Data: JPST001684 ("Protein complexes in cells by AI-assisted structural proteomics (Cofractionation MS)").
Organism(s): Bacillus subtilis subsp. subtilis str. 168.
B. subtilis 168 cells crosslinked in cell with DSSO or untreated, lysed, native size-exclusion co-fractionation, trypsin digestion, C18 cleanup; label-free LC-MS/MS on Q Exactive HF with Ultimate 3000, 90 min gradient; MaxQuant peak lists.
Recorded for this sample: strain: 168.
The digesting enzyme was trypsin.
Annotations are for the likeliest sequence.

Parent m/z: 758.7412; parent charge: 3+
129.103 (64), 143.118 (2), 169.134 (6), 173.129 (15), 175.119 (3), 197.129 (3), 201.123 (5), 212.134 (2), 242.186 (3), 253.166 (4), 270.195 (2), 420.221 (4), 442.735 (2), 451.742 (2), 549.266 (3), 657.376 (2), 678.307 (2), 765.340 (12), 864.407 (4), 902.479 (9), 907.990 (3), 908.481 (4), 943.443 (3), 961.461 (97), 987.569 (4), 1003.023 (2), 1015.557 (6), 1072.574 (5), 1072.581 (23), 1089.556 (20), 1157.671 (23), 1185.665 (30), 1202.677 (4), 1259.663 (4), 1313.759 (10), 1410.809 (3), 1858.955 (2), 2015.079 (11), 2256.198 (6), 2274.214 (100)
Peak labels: 175.119 -> y1+, 420.221 -> y4+, 549.266 -> y5+, 678.307 -> y6+, 765.340 -> y7+, 864.407 -> y8+, 961.461 -> y9+, 1089.556 -> y10+, 1259.663 -> y12+, 1003.023 -> y19++, 270.195 -> b2+, 657.376 -> b5+, 902.479 -> b8+, 451.742 -> b8++, 1015.557 -> b9+, 1072.581 -> b10+, 1185.665 -> b11+, 1313.759 -> b12+, 1410.809 -> b13+, 943.443 -> y9-H2O+, 253.166 -> b2-NH3+, 442.735 -> b8-H2O++, 987.569 -> a9+, 1157.671 -> a11+, 2274.214 -> precursor+, 169.134 -> PV-CO internal, 197.129 -> PV internal, 242.186 -> IK internal
Sequences that fit:
#1 IRFPE[Methyl]TSGIGIKPVSEEGTSR (prob. 85%)
PTMs: methylation on E5
Chemical formula: C99H164N28O33
Precursor error: +0.1 ppm
Intensity explained: 76%
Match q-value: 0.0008
Species: Bacillus subtilis
Stretches of unproven order: I1-R2, F3-E5, T6-G8, G18-S20